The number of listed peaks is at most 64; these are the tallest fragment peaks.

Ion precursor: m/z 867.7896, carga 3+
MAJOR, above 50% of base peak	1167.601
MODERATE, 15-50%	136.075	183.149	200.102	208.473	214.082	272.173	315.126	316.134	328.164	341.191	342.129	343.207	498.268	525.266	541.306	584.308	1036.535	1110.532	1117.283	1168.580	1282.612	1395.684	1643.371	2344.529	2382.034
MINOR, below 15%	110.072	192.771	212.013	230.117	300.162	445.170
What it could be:
1. ADAGPILAQQAVAIDPEDTALSLHGK, 90%
PTMs: none; Molecular formula: C113H185N31O39; Error: +0.9 ppm; Matched intensity: 40%; Order taken from the database: A1-G4, P5-I6, L7-A11, V12-A13, P16-L21, S22-L23, H24-K26
Peak assignments: 341.191 y3, 541.306 y5, 1167.601 y11, 584.308 y11^2, 1282.612 y12, 1395.684 y13, 315.126 b4, 525.266 b6, 1036.535 b11, 230.117 a3, 342.129 int DPE, 110.072 imm H

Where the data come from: Proteolytic enzyme: trypsin. MS used: Orbitrap Fusion. These are deconvoluted peaks, so an ion of higher charge, the precursor included, can appear at its 1+ m/z.